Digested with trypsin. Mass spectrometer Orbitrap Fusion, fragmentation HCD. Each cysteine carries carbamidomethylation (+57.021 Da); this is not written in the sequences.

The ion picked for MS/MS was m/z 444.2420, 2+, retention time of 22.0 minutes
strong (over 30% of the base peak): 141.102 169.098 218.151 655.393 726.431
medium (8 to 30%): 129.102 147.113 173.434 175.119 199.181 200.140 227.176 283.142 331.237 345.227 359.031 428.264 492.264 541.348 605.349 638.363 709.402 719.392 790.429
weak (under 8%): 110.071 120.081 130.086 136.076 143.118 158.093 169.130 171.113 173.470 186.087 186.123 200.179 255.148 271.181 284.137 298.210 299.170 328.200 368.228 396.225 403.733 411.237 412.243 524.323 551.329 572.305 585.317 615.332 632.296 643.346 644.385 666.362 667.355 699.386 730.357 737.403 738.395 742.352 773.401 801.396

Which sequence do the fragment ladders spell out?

The uncharged mass of the precursor at m/z 444.2420 (2+) is 886.469 Da.

y ladder from the C-terminus, baseline water + proton = 19.018:
y1 175.119: +156.101 = R
y3 345.227: +170.108 = possibly A + V, or G + L/I
y4 492.264: +147.037 = M(+15.99)
y5 605.349: +113.085 = L/I
y6 719.392: +114.043 = N
y7 790.429: +71.037 = A
From the end of the y ladder to the whole peptide (MH+): 97.05 = P

Reading from the N-terminal end, the b series starts at a proton (1.007):
b2 169.098: +168.091 = possibly A + P
b3 283.142: +114.044 = N
b4 396.225: +113.083 = L/I

So far the sequence reads PANLM(ox)<gap 170.108>R, with masses in place of the unread parts. Read L as L or I.

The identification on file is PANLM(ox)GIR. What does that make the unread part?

Gap 170.108 -> GI (170.106)
The whole peptide comes to 886.469 Da, against 886.469 measured.

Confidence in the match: 99%
Fragment matches:
m/z 175.119: y1
m/z 345.227: y3
m/z 492.264: y4
m/z 605.349: y5
m/z 719.392: y6
m/z 790.429: y7
m/z 169.098: b2
m/z 283.142: b3
m/z 396.225: b4
m/z 158.093: y1-NH3
m/z 271.181: y2-NH3
m/z 328.200: y3-NH3
m/z 428.264: y4-CH4SO
m/z 541.348: y5-CH4SO
m/z 655.393: y6-CH4SO
m/z 726.431: y7-CH4SO
m/z 773.401: y7-NH3
m/z 141.102: a2
m/z 255.148: a3
m/z 368.228: a4
m/z 412.243: p-CH4SO++